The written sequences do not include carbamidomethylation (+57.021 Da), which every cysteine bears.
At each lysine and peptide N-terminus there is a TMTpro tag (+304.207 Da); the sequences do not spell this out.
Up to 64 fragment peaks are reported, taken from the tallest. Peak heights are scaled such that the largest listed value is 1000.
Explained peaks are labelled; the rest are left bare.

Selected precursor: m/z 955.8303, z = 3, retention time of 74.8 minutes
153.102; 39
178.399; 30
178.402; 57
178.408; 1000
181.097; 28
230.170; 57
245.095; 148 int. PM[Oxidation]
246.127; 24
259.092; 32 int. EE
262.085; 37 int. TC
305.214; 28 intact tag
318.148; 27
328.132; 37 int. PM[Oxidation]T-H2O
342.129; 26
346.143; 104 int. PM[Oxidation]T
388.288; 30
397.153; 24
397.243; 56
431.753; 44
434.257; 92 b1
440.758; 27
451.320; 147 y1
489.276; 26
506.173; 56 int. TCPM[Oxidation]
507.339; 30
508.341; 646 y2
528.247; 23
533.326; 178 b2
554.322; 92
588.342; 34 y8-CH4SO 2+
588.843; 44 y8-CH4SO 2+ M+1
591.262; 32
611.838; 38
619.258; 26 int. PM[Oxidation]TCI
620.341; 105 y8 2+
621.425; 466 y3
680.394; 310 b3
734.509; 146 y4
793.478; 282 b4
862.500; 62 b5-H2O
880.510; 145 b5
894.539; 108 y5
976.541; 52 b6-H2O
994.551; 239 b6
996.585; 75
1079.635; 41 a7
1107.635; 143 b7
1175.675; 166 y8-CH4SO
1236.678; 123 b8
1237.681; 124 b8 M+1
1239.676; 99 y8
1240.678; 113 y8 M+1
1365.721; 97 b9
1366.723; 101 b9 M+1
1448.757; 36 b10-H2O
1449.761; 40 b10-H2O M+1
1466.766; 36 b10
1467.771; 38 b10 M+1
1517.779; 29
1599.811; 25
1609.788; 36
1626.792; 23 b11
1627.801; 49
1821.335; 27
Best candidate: EVFLSNLEETCPM[Oxidation]TCILGK
Posterior probability: 99%
Mods: oxidation on M13 | Formula: C112[13C]14H207N25[15N]4O39S3 | Calculated monoisotopic mass: 2864.4619 Da | Error: +2.5 ppm | Share of listed intensity explained: 71% | From protein: Protein polybromo-1 (PBRM1, Q86U86)

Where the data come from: The origin of the sample is Homo sapiens. The study tests whether degrading MDM2 (KTX-049, KT-253) activates p53 more potently than inhibiting it (DS-3032) in Merkel cell carcinoma. In this dataset, virus-positive MCC cell lines MKL-1 and WaGa were treated in triplicate with DMSO, KTX-049 or DS-3032 for 1 or 24 h. Their proteomes were profiled by TMT multiplexing, with each run being one fraction of a cell-line plex. Enzyme: trypsin. The instrument in this experiment was Orbitrap Fusion Lumos; ions were fragmented by HCD.